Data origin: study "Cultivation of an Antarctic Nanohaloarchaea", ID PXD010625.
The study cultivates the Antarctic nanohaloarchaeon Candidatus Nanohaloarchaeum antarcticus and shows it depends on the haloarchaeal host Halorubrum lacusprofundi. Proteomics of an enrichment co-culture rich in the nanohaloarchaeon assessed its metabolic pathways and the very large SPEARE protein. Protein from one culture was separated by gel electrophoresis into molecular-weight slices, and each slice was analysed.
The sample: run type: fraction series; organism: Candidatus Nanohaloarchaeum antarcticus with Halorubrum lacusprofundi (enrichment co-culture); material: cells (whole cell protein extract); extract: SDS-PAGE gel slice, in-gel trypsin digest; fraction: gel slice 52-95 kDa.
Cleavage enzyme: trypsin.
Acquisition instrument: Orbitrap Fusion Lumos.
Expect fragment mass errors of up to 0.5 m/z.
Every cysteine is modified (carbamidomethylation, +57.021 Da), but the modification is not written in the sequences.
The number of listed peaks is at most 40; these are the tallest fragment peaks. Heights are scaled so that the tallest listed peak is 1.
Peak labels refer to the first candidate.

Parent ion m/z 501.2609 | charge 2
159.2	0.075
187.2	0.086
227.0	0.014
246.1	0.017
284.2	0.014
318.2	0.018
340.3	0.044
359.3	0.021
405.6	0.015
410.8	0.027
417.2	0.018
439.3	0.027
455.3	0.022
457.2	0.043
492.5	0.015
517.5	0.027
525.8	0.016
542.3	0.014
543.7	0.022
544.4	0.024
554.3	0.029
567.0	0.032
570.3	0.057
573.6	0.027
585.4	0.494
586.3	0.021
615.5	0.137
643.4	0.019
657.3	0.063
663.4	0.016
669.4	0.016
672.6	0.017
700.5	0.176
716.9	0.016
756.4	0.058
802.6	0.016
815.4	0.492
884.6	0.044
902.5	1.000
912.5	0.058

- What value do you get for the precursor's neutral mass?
  1000.507 Da, the result of (m/z minus 1.00728) times 2.

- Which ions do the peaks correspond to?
  359.3	y3 +IVK
585.4	y5 +PE
700.5	y6 +D
815.4	y7 +D
902.5	y8 +S
187.2	b2 +VS
417.2	b4 +DD
756.4	b7 +PEI
884.6	y8-H2O
284.2	b3-H2O
159.2	a2
586.3	y5 13C

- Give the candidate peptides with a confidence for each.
  VSDDPEIVK, very high

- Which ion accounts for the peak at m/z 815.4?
  m/z 815.4 = y7; the last 7 residues (DDPEIVK), charge 1+.

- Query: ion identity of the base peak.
  The ion y8 gives the peak at m/z 902.5; it corresponds to the last 8 residues (SDDPEIVK), charge 1+.